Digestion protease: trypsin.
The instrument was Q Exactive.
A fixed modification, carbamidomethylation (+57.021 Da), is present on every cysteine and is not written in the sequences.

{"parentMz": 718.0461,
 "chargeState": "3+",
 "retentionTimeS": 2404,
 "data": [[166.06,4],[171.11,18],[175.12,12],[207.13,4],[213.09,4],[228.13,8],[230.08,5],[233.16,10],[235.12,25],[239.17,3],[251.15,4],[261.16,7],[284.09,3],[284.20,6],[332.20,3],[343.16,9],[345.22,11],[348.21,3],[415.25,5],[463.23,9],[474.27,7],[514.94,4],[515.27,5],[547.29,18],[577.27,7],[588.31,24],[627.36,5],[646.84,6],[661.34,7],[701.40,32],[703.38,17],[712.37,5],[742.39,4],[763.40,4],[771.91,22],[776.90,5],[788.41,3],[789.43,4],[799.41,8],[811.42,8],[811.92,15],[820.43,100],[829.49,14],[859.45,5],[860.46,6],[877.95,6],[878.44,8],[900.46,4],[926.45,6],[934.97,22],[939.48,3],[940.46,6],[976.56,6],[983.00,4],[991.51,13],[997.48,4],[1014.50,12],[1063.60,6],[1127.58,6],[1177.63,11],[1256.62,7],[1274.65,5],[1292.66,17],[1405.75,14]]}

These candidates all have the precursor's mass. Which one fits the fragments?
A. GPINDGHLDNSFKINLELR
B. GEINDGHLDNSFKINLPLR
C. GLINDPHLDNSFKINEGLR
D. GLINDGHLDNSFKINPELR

Choice C (GLINDPHLDNSFKINEGLR). Matched b and y ions stand at 1 for A, 1 for B, 22 for C and 7 for D.

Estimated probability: 99%
Marked peaks:
mz,ion
820.43,y14 2+
701.40,y6
235.12,int PH
588.31,y5
934.97,y16 2+
771.91,y13 2+
171.11,b2
1292.66,y11
703.38,y12 2+
811.92,y14-NH3 2+
1405.75,y12
829.49,y7
991.51,y17 2+
175.12,y1
345.22,y3
1177.63,y10
343.16,int IND
463.23,int DPHL
811.42,y14-H2O 2+
228.13,int IN
878.44,y15 2+ 13C
577.27,int PHLDN
661.34,y17 3+
474.27,y4
877.95,y15 2+
860.46,b8
926.45,y16-NH3 2+
976.56,y8
284.20,b3
646.84,y11 2+
1063.60,y9
1274.65,y11-H2O
712.37,p-NH3 3+
415.25,y7 2+
230.08,int ND
763.40,y13-NH3 2+
983.00,y17-NH3 2+
251.15,int HL
213.09,int DP
207.13,int PH-CO
348.21,int PHL